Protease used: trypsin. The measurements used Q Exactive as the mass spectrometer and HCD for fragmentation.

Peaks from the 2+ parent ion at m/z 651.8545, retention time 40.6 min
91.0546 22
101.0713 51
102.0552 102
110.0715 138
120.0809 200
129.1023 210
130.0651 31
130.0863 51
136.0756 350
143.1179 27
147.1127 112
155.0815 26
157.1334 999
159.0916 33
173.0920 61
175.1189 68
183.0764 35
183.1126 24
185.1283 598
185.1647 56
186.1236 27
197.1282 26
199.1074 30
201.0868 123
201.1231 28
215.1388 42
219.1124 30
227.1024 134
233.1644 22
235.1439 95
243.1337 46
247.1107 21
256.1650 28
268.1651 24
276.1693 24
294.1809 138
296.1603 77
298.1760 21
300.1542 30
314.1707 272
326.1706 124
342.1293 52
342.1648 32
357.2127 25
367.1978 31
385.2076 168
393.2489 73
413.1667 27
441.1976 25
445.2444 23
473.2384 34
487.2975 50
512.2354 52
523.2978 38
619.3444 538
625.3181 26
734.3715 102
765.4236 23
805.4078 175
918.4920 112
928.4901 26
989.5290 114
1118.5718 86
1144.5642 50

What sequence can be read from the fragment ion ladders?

A precursor at m/z 651.8545 with charge 2+ means a neutral mass of 1301.694 Da.

Stepping through the y ions from the C-terminus, beginning from water plus a proton (19.018):
y1 147.1127: +128.0949 = K
y2 294.1809: +147.0682 = F
y3 393.2489: +99.0680 = V
y5 619.3444: +226.0955 = a gap that could be E + P
y6 734.3715: +115.0271 = D
y7 805.4078: +71.0363 = A
y8 918.4920: +113.0842 = L/I
y9 989.5290: +71.0370 = A
y10 1118.5718: +129.0428 = E
Last y -> MH+ (whole peptide): 184.13 = a gap that could be A + L/I

For the b series, read from the N-terminus and start from a proton (1.007):
b2 185.1283: +184.1210 = a gap that could be A + L/I
b3 314.1707: +129.0424 = E
b4 385.2076: +71.0369 = A

Sequence with mass gaps: (184.1210 Da)EALAD(226.0955 Da)VFK. L is written for L/I.

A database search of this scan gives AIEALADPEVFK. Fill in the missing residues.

AI weighs 184.121, for the gap of 184.1210.
PE weighs 226.095, for the gap of 226.0955.
The whole peptide comes to 1301.687 Da, against 1301.694 measured.

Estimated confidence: secure
Fragment annotation: y1 147.1127, y2 294.1809, y3 393.2489, y5 619.3444, y6 734.3715, y7 805.4078, y8 918.4920, y9 989.5290, y10 1118.5718, b2 185.1283, b3 314.1707, b4 385.2076, y1-H2O 129.1023, y1-NH3 130.0863, y2-H2O 276.1693, b3-H2O 296.1603, b4-H2O 367.1978, a2 157.1334, a4 357.2127, int. EA-CO 173.0920, int. EA-H2O 183.0764, int. PE-CO 199.1074, int. EA 201.0868, int. IE-CO 215.1388, int. PE 227.1024, int. IE 243.1337, int. ALA 256.1650, int. LAD 300.1542, int. PEV 326.1706, int. DPE 342.1293, int. ADPE 413.1667, int. DPEV 441.1976, int. PEVF 473.2384, E immonium 102.0552, F immonium 120.0809